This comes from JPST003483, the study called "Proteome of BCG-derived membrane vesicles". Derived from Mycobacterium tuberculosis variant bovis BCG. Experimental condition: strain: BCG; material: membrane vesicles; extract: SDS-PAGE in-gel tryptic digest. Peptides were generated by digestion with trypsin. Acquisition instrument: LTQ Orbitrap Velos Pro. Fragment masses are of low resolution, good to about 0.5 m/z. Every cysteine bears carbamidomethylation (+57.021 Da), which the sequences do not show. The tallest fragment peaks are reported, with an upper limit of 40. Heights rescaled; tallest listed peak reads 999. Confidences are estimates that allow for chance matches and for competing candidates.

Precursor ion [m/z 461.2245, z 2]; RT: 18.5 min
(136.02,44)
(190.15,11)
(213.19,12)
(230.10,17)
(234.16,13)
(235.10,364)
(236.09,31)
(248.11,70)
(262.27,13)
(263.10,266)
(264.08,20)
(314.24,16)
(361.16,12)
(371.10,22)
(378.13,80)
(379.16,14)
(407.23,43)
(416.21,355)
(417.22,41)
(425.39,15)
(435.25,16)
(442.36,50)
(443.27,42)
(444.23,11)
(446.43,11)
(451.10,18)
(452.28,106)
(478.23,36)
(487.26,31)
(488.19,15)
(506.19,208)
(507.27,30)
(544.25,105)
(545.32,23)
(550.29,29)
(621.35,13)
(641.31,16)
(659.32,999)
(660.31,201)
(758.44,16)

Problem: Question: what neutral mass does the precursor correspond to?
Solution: Neutral mass: 920.434 Da; formula: (m/z − 1.00728) × 2.

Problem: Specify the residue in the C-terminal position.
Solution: Arginine (R)

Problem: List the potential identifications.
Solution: YVDGAPGSR
How sure: 99%

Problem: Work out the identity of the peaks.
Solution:
ion	m/z
a2	235.10
b2	263.10
b3	378.13
b3 isotope	379.16
a4	407.23
y4	416.21
prec-H2O 2+	452.28
a5	478.23
y5	487.26
b5	506.19
b5 isotope	507.27
y6	544.25
y6 isotope	545.32
y7	659.32
b7	660.31

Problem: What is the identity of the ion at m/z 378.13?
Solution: You are looking at b3 at m/z 378.13, which corresponds to the first 3 residues (YVD), charge 1+.